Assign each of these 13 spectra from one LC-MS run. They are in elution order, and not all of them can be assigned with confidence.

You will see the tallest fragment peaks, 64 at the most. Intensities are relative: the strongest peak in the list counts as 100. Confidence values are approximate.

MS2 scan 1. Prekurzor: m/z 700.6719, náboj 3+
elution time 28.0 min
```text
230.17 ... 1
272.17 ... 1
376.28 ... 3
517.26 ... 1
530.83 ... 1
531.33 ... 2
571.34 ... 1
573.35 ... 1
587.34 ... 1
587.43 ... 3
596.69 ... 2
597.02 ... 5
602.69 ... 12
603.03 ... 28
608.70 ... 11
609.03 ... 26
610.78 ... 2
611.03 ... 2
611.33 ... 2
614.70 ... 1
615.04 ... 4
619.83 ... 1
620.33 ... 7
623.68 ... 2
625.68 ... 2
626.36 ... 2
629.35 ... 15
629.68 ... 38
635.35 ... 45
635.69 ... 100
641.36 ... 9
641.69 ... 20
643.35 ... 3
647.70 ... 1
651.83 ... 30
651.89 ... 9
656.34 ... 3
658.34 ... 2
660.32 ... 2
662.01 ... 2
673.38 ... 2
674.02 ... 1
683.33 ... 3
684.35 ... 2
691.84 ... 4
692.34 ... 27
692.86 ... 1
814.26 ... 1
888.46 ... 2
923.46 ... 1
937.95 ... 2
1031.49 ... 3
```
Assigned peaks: {"230.17": "whole tag", "376.28": "y1", "517.26": "y6-H3PO4^2+", "573.35": "y3-H3PO4", "587.43": "b1"}
Proposed sequence: [TMT6plex]-K[TMT6plex]QSS[Phospho]S[Phospho]HRS[Phospho]QK[TMT6plex] - low; else [TMT6plex]-K[TMT6plex]QS[Phospho]SS[Phospho]HRS[Phospho]QK[TMT6plex] - very low

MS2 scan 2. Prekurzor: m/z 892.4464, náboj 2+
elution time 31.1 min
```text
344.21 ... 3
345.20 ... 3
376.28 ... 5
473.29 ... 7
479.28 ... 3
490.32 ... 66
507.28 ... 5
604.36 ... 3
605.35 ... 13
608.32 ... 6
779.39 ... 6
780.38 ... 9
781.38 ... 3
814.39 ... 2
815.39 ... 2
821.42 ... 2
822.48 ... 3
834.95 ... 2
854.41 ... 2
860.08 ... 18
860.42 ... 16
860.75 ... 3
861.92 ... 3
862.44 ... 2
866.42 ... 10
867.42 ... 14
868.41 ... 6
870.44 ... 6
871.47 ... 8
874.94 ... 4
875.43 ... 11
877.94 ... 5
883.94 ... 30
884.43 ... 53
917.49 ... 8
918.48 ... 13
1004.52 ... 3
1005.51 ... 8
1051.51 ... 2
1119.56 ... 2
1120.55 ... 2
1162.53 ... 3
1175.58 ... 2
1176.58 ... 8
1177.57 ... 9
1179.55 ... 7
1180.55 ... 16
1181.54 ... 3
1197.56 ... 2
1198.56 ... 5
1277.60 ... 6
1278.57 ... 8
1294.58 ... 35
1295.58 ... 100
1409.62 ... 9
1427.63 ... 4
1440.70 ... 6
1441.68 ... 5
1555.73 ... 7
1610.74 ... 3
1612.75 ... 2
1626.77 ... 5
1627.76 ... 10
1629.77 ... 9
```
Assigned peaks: {"344.21": "b1", "376.28": "y1", "473.29": "y2-NH3", "479.28": "a2", "490.32": "y2", "507.28": "b2", "605.35": "y3", "608.32": "b3", "779.39": "b5", "821.42": "y5", "866.42": "b6", "883.94": "precursor-NH3^2+", "918.48": "y6", "1005.51": "y7", "1119.56": "y8", "1162.53": "b9-NH3", "1176.58": "y9", "1177.57": "y9 isotope", "1179.55": "b9", "1294.58": "b10"}
Proposed sequence: [TMT6plex]-NYTGNSPSEN[Deamidated]NK[TMT6plex] - very high

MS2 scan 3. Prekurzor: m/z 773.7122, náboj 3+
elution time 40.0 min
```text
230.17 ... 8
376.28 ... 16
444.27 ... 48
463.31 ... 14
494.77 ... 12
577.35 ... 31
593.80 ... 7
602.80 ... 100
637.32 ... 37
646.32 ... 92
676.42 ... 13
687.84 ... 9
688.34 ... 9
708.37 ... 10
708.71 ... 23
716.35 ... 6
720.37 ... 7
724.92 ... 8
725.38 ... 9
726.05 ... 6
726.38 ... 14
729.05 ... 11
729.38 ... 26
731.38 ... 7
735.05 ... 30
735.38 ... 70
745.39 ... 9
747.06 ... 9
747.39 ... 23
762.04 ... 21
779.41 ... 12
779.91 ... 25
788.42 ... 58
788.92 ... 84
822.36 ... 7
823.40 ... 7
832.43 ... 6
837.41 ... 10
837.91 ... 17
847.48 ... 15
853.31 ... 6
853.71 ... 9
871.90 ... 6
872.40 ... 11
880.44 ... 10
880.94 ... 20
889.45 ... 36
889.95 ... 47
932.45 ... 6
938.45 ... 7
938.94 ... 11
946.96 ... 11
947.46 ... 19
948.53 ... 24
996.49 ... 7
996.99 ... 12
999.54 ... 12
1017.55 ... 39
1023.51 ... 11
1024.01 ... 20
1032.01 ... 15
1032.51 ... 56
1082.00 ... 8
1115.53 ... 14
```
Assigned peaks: {"230.17": "whole tag", "376.28": "y1", "444.27": "b2", "463.31": "y2", "494.77": "b7^2+", "577.35": "y3", "593.80": "b9-H2O^2+", "602.80": "b9^2+", "637.32": "b10-H3PO4^2+", "646.32": "b4", "676.42": "y4", "687.84": "b11-H3PO4^2+", "688.34": "b11-H3PO4^2+ isotope", "716.35": "b12-H3PO4^2+", "745.39": "b5", "788.42": "y13-H3PO4^2+", "788.92": "y13-H3PO4^2+ isotope", "822.36": "b13^2+", "832.43": "b6", "837.41": "y13^2+", "837.91": "y13^2+ isotope", "847.48": "y6", "871.90": "b14^2+", "872.40": "b14^2+ isotope", "889.45": "y15-H3PO4^2+", "889.95": "y15-H3PO4^2+ isotope", "946.96": "y16-H3PO4^2+", "947.46": "y16-H3PO4^2+ isotope", "948.53": "y7", "1017.55": "y8-H3PO4", "1115.53": "y8"}
Proposed sequence: [TMT6plex]-VDSDVSRTDS[Phospho]TGNVNSK[TMT6plex] - very high

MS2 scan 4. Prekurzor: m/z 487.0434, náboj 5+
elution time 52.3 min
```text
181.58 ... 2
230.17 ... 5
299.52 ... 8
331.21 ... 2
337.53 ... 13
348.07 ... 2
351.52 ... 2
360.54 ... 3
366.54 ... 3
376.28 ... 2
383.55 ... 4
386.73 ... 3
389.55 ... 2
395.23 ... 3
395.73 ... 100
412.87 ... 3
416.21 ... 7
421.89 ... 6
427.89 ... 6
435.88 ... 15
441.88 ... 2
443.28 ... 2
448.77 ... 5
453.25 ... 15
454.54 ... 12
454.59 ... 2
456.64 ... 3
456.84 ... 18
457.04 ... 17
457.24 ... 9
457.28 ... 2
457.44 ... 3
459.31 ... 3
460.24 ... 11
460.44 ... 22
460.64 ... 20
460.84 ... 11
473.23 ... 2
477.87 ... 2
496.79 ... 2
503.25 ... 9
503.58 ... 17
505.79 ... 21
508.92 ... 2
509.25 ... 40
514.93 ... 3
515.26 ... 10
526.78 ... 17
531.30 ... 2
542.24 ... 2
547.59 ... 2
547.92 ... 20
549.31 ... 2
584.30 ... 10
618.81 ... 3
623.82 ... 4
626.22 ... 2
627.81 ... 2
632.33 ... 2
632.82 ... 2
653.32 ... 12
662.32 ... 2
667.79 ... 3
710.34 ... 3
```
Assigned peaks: {"230.17": "whole tag", "299.52": "b4^3+", "331.21": "y3^2+", "337.53": "b5^3+", "351.52": "y6^3+", "366.54": "b6^3+", "376.28": "y1", "386.73": "y4-H2O^2+", "395.73": "y4^2+", "448.77": "b4^2+", "453.25": "y5^2+", "496.79": "b5-H2O^2+", "505.79": "b5^2+", "526.78": "y6^2+", "547.92": "b10^3+", "549.31": "b6^2+", "584.30": "y7^2+", "618.81": "y8-H3PO4^2+", "662.32": "y9-H3PO4^2+", "667.79": "y8^2+"}
Proposed sequence: [TMT6plex]-HK[TMT6plex]GN[Deamidated]NSS[Phospho]DFDEREK[TMT6plex] - low; else [TMT6plex]-HK[TMT6plex]GNN[Deamidated]SS[Phospho]DFDEREK[TMT6plex] - very low

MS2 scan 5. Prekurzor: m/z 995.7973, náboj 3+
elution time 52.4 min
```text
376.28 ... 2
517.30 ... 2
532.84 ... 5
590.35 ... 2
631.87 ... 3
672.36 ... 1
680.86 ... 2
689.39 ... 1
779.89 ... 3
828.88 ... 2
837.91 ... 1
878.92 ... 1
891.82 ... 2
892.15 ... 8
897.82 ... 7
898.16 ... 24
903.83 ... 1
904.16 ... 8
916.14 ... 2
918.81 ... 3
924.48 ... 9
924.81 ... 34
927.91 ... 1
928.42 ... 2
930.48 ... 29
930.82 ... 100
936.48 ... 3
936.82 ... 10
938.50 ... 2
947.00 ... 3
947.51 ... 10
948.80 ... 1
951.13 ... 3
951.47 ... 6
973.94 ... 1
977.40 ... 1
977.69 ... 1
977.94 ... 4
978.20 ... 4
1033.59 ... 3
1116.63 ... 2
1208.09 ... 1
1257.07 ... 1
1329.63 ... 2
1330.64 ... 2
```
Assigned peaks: {"376.28": "y1", "517.30": "b5^2+", "532.84": "y5^2+", "590.35": "y6^2+", "631.87": "y7-H3PO4^2+", "680.86": "y7^2+", "689.39": "y8-H3PO4^2+", "779.89": "y9-H3PO4^2+", "828.88": "y9^2+", "927.91": "y11-H3PO4^2+", "928.42": "y11-H3PO4^2+ isotope", "1033.59": "b5", "1116.63": "b6-H3PO4", "1329.63": "b7", "1330.64": "b7 isotope"}
Proposed sequence: [TMT6plex]-K[TMT6plex]TETDT[Phospho]DT[Phospho]DT[Phospho]DTETK[TMT6plex]K[TMT6plex] - high

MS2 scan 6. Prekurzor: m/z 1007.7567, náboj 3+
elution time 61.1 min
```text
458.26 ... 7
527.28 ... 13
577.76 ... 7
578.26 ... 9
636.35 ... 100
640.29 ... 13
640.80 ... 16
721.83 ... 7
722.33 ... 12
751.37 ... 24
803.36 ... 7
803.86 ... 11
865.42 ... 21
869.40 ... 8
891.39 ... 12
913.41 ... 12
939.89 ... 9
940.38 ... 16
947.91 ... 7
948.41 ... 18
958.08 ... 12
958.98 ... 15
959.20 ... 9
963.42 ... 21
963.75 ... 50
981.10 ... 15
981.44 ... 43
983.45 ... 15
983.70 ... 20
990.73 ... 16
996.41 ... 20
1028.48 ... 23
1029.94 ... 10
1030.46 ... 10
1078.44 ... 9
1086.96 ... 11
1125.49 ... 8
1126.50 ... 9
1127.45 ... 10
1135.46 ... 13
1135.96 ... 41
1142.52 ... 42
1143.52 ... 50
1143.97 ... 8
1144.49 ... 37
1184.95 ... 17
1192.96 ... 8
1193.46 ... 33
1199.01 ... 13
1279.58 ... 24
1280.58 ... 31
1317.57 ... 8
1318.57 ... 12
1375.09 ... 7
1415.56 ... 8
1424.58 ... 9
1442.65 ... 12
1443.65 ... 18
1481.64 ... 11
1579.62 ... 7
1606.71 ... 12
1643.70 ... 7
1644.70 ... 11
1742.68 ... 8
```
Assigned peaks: {"458.26": "b2", "527.28": "b3-H3PO4", "636.35": "y5", "640.29": "y10^2+", "640.80": "y10^2+ isotope", "721.83": "y11^2+", "722.33": "y11^2+ isotope", "751.37": "y6", "803.36": "y12^2+", "803.86": "y12^2+ isotope", "865.42": "y7", "869.40": "b6-H3PO4", "913.41": "y14^2+", "947.91": "b14-H3PO4^2+", "948.41": "b14-H3PO4^2+ isotope", "983.45": "b7-H3PO4", "1028.48": "y8", "1125.49": "y9-NH3", "1126.50": "y9-NH3 isotope", "1142.52": "y9", "1143.52": "y9 isotope", "1143.97": "b17-H3PO4^2+", "1192.96": "b17^2+", "1193.46": "b17^2+ isotope", "1279.58": "y10", "1280.58": "y10 isotope", "1317.57": "b10-H3PO4", "1415.56": "b10", "1442.65": "y11", "1443.65": "y11 isotope", "1643.70": "b12-H3PO4", "1644.70": "b12-H3PO4 isotope"}
Proposed sequence: [TMT6plex]-NNS[Phospho]NNNNNGYYYHNYNN[Deamidated]GYQIR isolated at M+1 - moderate

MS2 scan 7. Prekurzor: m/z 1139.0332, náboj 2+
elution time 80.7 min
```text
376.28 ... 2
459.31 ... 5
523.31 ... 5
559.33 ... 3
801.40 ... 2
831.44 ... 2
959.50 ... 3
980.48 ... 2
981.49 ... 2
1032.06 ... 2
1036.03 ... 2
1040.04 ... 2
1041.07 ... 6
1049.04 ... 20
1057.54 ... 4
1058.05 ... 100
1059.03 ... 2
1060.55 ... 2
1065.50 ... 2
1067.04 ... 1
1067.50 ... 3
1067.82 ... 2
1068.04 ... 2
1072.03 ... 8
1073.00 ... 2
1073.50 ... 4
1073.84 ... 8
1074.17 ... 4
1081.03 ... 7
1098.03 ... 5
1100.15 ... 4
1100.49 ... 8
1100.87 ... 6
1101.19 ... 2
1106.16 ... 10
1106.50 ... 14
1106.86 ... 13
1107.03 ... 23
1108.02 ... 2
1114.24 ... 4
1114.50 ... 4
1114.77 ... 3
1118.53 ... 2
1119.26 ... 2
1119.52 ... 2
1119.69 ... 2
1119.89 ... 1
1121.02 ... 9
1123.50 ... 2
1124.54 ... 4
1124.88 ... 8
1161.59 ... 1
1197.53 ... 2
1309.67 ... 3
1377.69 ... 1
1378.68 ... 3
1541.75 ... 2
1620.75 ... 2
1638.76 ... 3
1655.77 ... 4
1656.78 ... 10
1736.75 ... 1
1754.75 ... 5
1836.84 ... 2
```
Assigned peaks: {"376.28": "y1", "459.31": "y2-CH4SO", "523.31": "y2", "559.33": "b3", "801.40": "y4", "831.44": "b6", "959.50": "b7", "1060.55": "b8", "1118.53": "y7-H3PO4", "1161.59": "b9", "1377.69": "b11-H3PO4", "1378.68": "b11-H3PO4 isotope", "1655.77": "b13-H3PO4", "1656.78": "b13-H3PO4 isotope"}
Proposed sequence: [TMT6plex]-ISEGTNQTTFS[Phospho]YDM[Oxidation]K[TMT6plex] isolated at M+1 - high

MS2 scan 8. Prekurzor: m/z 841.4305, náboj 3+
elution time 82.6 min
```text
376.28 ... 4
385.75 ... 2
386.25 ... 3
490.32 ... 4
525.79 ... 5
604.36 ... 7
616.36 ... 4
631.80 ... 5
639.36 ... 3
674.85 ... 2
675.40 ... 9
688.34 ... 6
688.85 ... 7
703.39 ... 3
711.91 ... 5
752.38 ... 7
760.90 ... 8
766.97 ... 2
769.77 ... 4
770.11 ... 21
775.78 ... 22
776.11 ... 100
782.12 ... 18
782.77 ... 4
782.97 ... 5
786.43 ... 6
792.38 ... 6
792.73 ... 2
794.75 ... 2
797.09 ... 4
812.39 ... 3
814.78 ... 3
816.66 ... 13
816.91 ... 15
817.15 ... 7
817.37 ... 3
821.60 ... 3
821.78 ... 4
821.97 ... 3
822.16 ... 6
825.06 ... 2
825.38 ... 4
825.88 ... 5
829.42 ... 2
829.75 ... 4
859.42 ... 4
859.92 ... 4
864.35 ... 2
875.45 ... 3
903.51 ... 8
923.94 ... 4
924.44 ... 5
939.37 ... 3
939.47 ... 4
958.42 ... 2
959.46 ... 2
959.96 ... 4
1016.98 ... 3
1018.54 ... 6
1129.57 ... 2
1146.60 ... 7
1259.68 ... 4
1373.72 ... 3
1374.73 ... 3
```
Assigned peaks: {"376.28": "y1", "385.75": "b3-H3PO4^2+", "386.25": "b3-H3PO4^2+ isotope", "490.32": "y2", "525.79": "b5-H3PO4^2+", "604.36": "y3", "631.80": "b6^2+", "639.36": "b7-H3PO4^2+", "675.40": "y4", "688.34": "b7^2+", "688.85": "b7^2+ isotope", "703.39": "b8-H3PO4^2+", "752.38": "b8^2+", "760.90": "b9-H3PO4^2+", "786.43": "y5-H2O", "859.42": "b10^2+", "859.92": "b10^2+ isotope", "903.51": "y6", "923.94": "b11^2+", "924.44": "b11^2+ isotope", "959.46": "b12^2+", "959.96": "b12^2+ isotope", "1018.54": "y7", "1129.57": "y8-NH3", "1146.60": "y8", "1259.68": "y9", "1373.72": "y10", "1374.73": "y10 isotope"}
Proposed sequence: [TMT6plex]-K[TMT6plex]NS[Phospho]S[Phospho]LNIQDVEANNK[TMT6plex] isolated at M+1 - very high

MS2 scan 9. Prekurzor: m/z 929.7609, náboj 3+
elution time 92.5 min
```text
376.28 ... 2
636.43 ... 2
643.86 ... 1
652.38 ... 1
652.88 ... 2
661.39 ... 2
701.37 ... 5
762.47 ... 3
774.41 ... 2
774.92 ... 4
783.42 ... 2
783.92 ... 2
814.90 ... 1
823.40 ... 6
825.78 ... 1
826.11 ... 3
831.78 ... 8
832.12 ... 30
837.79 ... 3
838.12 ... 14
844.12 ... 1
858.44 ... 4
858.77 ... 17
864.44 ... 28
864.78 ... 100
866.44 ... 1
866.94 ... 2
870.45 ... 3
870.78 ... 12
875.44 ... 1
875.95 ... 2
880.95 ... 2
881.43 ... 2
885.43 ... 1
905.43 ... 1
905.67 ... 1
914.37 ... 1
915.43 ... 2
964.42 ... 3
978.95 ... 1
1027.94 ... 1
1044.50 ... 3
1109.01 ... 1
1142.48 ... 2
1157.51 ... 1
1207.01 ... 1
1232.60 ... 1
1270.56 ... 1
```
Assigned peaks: {"376.28": "y1", "636.43": "y3", "643.86": "b6^2+", "652.38": "b7-H3PO4^2+", "652.88": "b7-H3PO4^2+ isotope", "701.37": "b7^2+", "762.47": "y5-H3PO4", "774.41": "b9-H3PO4^2+", "774.92": "b9-H3PO4^2+ isotope", "814.90": "b9-NH3^2+", "823.40": "b9^2+", "915.43": "b11-H3PO4^2+", "964.42": "b11^2+", "1044.50": "y7-H3PO4", "1142.48": "y7", "1157.51": "b15-H3PO4^2+"}
Proposed sequence: [TMT6plex]-K[TMT6plex]RS[Phospho]VYNDEDS[Phospho]DGS[Phospho]FIK[TMT6plex] - high

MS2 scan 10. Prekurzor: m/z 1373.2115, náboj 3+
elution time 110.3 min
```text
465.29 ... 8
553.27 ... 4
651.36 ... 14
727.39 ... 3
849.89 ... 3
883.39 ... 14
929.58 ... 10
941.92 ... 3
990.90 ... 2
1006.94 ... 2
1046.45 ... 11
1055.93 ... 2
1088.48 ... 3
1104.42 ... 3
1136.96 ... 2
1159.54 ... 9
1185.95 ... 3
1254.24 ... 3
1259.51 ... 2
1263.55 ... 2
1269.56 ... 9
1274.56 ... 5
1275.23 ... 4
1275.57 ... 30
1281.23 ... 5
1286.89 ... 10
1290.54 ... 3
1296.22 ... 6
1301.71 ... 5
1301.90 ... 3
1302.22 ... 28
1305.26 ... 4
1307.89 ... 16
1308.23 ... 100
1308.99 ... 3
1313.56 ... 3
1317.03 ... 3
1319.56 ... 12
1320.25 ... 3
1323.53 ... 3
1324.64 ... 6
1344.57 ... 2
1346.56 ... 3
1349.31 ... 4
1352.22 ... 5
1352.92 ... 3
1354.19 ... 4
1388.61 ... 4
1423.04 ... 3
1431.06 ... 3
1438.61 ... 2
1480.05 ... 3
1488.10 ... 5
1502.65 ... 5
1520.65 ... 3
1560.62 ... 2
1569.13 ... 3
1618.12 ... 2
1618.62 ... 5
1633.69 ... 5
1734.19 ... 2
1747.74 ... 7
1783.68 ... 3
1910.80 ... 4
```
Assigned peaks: {"465.29": "b4^2+", "553.27": "y4", "651.36": "b7^2+", "849.89": "b10-H3PO4^2+", "883.39": "y7", "929.58": "b4", "990.90": "b12-H3PO4^2+", "1046.45": "y8", "1104.42": "b13^2+", "1136.96": "b14-H3PO4^2+", "1159.54": "y9", "1185.95": "b14^2+", "1259.51": "b16-H3PO4^2+", "1274.56": "y10", "1301.71": "b7", "1388.61": "y11", "1431.06": "b19-H3PO4^2+", "1480.05": "b19^2+", "1502.65": "y12", "1569.13": "b21-H3PO4^2+", "1618.12": "b21^2+", "1618.62": "b21^2+ isotope", "1633.69": "y13", "1734.19": "b24-H3PO4^2+", "1747.74": "y14", "1910.80": "y15"}
Proposed sequence: [TMT6plex]-NK[TMT6plex]IDQEDS[Phospho]T[Phospho]M[Oxidation]S[Phospho]DEYNMNNDLYSNEYTNR - very high

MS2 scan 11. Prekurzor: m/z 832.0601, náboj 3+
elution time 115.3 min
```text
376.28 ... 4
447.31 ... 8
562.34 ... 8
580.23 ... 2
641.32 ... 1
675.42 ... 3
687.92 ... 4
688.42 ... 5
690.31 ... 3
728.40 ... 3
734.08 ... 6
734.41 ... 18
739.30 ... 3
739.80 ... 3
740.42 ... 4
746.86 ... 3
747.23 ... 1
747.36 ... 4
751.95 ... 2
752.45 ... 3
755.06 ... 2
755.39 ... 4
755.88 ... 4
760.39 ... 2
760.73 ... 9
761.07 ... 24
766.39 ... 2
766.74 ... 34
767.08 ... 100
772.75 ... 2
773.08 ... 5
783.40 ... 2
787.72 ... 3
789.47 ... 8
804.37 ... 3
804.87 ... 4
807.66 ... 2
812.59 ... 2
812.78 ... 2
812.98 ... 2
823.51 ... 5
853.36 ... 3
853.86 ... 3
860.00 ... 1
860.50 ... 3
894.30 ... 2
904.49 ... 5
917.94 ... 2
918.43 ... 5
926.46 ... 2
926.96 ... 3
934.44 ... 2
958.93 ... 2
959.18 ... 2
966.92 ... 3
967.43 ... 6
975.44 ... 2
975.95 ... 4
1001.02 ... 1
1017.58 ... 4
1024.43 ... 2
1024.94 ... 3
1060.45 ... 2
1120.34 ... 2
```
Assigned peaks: {"376.28": "y1", "447.31": "y2", "562.34": "y3", "580.23": "b3-H3PO4", "675.42": "y4", "687.92": "y8^2+", "688.42": "y8^2+ isotope", "690.31": "b7-H3PO4^2+", "739.30": "b7^2+", "739.80": "b7^2+ isotope", "746.86": "b8-H3PO4^2+", "747.23": "b4-H3PO4", "747.36": "b8-H3PO4^2+ isotope", "751.95": "y9^2+", "789.47": "y5", "804.37": "b9-H3PO4^2+", "804.87": "b9-H3PO4^2+ isotope", "853.36": "b9^2+", "853.86": "b9^2+ isotope", "860.00": "y11-H3PO4^2+", "860.50": "y11-H3PO4^2+ isotope", "894.30": "b5-H3PO4", "904.49": "y6", "917.94": "b11-H3PO4^2+", "966.92": "b11^2+", "967.43": "b11^2+ isotope", "975.44": "b12-H3PO4^2+", "975.95": "b12-H3PO4^2+ isotope", "1017.58": "y7", "1024.43": "b12^2+", "1024.94": "b12^2+ isotope", "1120.34": "b6"}
Proposed sequence: [TMT6plex]-S[Phospho]S[Phospho]NS[Phospho]FQK[TMT6plex]LDNIDAK[TMT6plex] - high

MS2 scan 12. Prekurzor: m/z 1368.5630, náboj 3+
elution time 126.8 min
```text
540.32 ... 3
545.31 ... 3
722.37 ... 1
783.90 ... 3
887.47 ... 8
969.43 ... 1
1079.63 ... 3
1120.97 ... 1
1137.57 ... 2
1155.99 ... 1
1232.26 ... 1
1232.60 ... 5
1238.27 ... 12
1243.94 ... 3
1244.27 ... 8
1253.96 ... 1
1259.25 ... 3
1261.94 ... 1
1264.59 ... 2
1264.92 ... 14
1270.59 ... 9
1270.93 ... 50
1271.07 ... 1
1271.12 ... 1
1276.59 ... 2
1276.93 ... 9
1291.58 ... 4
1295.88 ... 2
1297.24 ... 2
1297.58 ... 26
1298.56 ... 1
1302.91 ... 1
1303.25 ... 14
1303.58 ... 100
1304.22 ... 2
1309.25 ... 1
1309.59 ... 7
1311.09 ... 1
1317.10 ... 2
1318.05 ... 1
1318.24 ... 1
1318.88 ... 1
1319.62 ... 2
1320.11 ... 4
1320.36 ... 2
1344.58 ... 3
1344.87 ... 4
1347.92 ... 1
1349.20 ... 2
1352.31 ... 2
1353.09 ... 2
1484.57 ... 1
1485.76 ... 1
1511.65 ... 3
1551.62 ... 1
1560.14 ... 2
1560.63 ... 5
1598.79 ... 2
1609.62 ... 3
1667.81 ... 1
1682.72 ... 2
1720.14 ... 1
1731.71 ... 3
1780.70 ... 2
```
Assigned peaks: {"540.32": "y5^2+", "545.31": "b3", "722.37": "y4", "783.90": "y9^2+", "887.47": "b6", "1079.63": "y5", "1120.97": "y14-H3PO4^2+", "1137.57": "b8", "1560.14": "y21-H3PO4^2+", "1560.63": "y21-H3PO4^2+ isotope", "1598.79": "b12", "1667.81": "b13-H3PO4"}
Proposed sequence: [TMT6plex]-VTDLNDSYSFLNS[Phospho]S[Phospho]RS[Phospho]S[Phospho]DEENDK[TMT6plex]GEC[Carbamidomethyl]K[TMT6plex] - moderate; else [TMT6plex]-VTDLNDSYS[Phospho]FLNSS[Phospho]RS[Phospho]S[Phospho]DEENDK[TMT6plex]GEC[Carbamidomethyl]K[TMT6plex] - very low

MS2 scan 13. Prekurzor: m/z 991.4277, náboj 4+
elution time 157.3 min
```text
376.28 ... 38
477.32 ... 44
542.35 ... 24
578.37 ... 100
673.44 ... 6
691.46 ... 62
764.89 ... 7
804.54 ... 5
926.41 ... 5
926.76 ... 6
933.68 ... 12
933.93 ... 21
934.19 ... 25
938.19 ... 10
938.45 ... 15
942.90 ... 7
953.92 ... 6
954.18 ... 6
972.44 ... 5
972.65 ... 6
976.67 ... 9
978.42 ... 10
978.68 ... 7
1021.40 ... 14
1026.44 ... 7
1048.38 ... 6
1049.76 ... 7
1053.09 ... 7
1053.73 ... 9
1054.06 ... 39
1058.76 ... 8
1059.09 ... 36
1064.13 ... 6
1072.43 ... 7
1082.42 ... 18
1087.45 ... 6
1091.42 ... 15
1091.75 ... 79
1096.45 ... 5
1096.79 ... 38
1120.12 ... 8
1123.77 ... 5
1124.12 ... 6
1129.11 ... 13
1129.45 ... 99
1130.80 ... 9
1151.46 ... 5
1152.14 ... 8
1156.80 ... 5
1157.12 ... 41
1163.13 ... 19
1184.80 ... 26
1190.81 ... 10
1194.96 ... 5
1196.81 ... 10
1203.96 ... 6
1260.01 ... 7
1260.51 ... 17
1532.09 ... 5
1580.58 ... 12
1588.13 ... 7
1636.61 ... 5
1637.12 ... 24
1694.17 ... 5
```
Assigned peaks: {"376.28": "y1", "477.32": "y2", "578.37": "y3", "673.44": "y4-H2O", "691.46": "y4", "804.54": "y5", "1053.73": "b23^3+", "1091.42": "b24^3+", "1129.11": "b25^3+", "1194.96": "b17-NH3^2+", "1260.01": "b18^2+", "1260.51": "b18^2+ isotope", "1636.61": "b24^2+"}
Proposed sequence: [TMT6plex]-HNPLENVIEHDS[Phospho]DS[Phospho]TT[Phospho]FLS[Phospho]NDDEIITTK[TMT6plex] - very low; else [TMT6plex]-HNPLENVIEHDS[Phospho]DS[Phospho]T[Phospho]TFLS[Phospho]NDDEIITTK[TMT6plex] - very low; else [TMT6plex]-HNPLENVIEHDS[Phospho]DST[Phospho]T[Phospho]FLS[Phospho]NDDEIITTK[TMT6plex] - very low; else [TMT6plex]-HNPLENVIEHDSDS[Phospho]T[Phospho]T[Phospho]FLS[Phospho]NDDEIITTK[TMT6plex] - very low

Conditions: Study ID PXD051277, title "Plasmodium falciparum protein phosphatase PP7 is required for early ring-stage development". Sample from Plasmodium falciparum 3D7. Sample conditions: strain: 3D7 DiCre PP7-HA:loxP; material: schizonts (saponin-lysed parasite pellet); medium: RPMI 1640 with Albumax II in human erythrocytes; extract: SMOAC phosphopeptide enrichment, basic reversed-phase fractionation; tmt channels: vehicle (DMSO) vs rapamycin-induced PP7 disruption, 5 each; fraction: fraction 4. The protein sample was treated with trypsin for digestion. Precursors were fragmented using CID; instrument: Orbitrap Eclipse.